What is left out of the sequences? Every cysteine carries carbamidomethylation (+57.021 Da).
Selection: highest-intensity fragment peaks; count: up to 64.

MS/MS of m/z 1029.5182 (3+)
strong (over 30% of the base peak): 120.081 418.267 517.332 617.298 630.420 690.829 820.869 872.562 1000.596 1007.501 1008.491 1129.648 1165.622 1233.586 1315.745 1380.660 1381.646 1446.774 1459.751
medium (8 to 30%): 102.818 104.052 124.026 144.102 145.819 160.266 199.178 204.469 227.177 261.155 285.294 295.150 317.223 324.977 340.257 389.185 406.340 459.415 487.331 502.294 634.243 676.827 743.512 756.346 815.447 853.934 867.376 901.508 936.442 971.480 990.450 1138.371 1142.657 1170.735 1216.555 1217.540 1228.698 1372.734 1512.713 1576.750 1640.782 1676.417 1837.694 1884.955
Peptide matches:
#1 [+42.0106]-QFAPIHAEAPEFMEMSVEQEILVTGIK 99%
Formula: C139H216N32O43S2 | Monoisotopic mass: 3085.5140 Da | Share of listed intensity explained: 61% | Cleavages seen: 17 of 26 | Protein match: ATP synthase F(1) complex subunit beta, mitochondrial (ATP5F1B, P06576) | Location: 162-188 | Precursor neutral mass: 3085.533 Da | Residues whose order the peaks leave open: Q1-A3, P4-E8, P10-E11, G25-K27
Fragment annotation: y3 317.223; y4 418.267; y5 517.332; y6 630.420; y7 743.512; y8 872.562; y9 1000.596; y10 1129.648; y11 1228.698; y12 1315.745; y13 1446.774; y15^2 853.934; b3 389.185; b8 936.442; b9 1007.501; b11 1233.586; b11^2 617.298; b12 1380.660; b12^2 690.829; b13^2 756.346; b14^2 820.869; b9-NH3 990.450; b11-NH3 1216.555; internal-IL-CO 199.178; internal-IL 227.177; imm(M) 104.052; imm(F) 120.081

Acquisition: Sample organism: Homo sapiens. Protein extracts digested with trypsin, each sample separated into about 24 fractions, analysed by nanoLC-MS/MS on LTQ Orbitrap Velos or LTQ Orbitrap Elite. Digested with trypsin. Dissociation method: HCD.